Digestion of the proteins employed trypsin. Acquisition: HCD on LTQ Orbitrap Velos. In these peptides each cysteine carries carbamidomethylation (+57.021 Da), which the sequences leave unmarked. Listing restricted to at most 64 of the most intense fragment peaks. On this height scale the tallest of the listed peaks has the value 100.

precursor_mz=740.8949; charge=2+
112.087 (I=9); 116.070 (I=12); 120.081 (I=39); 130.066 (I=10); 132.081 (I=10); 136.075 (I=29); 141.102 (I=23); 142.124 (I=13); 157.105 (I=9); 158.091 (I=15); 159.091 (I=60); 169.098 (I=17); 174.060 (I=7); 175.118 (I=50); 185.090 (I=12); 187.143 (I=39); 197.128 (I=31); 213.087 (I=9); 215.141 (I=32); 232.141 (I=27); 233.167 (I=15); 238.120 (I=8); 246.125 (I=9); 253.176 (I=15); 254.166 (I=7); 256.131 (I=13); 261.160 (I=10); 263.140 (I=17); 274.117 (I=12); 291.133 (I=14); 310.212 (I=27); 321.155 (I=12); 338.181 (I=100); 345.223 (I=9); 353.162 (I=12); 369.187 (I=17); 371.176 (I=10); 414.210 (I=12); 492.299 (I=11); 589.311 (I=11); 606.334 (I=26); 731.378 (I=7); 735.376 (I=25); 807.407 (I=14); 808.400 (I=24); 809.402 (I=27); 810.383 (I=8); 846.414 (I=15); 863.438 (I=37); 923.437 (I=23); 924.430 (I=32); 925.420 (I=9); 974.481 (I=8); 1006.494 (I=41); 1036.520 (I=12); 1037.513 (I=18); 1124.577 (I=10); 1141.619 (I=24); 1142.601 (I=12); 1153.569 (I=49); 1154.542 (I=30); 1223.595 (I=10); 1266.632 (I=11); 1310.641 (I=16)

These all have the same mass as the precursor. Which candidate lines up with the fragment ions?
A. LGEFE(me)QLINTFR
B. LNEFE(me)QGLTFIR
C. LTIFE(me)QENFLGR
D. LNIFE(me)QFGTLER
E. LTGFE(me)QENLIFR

C, that is, LTIFE(me)QENFLGR. Matched b and y fragment ions: 1 for A, 1 for B, 11 for C, 1 for D and 3 for E.

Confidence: 0.90
Annotation: y1 at 175.118; y2 at 232.141; y3 at 345.223; y4 at 492.299; y5 at 606.334; y6 at 735.376; y7 at 863.438; y8 at 1006.494; y9 at 1153.569; y10 at 1266.632; b2 at 215.141; y1-NH3 at 158.091; y5-NH3 at 589.311; y7-NH3 at 846.414; b2-H2O at 197.128; b3-H2O at 310.212; a2 at 187.143; imm(R-NH3) at 112.087; imm(F) at 120.081